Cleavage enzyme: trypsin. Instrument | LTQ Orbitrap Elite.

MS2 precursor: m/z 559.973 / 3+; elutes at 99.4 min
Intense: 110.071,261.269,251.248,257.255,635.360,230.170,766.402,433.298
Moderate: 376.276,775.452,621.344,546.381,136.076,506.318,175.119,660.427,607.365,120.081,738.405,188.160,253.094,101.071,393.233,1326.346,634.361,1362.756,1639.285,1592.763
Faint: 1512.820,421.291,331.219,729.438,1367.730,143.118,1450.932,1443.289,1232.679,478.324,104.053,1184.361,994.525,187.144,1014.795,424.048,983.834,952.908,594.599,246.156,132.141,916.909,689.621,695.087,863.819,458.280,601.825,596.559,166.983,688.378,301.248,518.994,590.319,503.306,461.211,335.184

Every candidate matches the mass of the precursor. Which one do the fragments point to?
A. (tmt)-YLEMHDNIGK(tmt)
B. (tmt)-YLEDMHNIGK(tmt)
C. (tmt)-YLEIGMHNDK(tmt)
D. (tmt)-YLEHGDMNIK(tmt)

(tmt)-YLEMHDNIGK(tmt), labeled A.

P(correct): 99%
Identified fragments:
H immonium	110.071
b3	635.360
cleaved tag	230.170
b4	766.402
y2	433.298
y1	376.276
y5	775.452
y3	546.381
Y immonium	136.076
b2	506.318
y4	660.427
a3	607.365
a4	738.405
internal HD	253.094
b1	393.233
a2	478.324
M immonium	104.053